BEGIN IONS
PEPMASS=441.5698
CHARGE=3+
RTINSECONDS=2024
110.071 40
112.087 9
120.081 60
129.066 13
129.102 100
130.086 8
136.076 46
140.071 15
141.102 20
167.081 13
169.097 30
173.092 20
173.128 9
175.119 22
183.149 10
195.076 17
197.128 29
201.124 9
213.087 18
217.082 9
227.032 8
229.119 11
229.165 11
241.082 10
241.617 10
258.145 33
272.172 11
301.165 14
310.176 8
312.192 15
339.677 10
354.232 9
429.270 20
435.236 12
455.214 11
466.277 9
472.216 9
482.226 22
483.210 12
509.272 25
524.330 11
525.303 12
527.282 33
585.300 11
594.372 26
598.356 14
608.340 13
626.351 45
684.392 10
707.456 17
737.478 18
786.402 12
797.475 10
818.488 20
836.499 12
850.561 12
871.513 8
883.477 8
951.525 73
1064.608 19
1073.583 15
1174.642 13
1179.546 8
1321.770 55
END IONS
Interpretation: EELDELKRKY (99%)
Chemical formula: C58H95N15O20; Calculated monoisotopic mass: 1321.6878 Da; Bond coverage: 7 of 9; Protein: Golgin subfamily B member 1 (GOLGB1, Q14789); Protein's organism: Homo sapiens
Annotated peaks:
* 112.087 = Imm-R-NH3
* 136.076 = Imm-Y
* 241.082 = b2-H2O
* 310.176 = y2
* 354.232 = y5 2+
* 466.277 = y3
* 594.372 = y4
* 707.456 = y5
* 818.488 = y6-H2O
* 836.499 = y6
* 951.525 = y7
* 1064.608 = y8

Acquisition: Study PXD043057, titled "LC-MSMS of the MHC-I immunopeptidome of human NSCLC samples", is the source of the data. Sample source (organism): Homo sapiens. No protease step here; the peptides were measured undigested. Data acquired on orbitrap.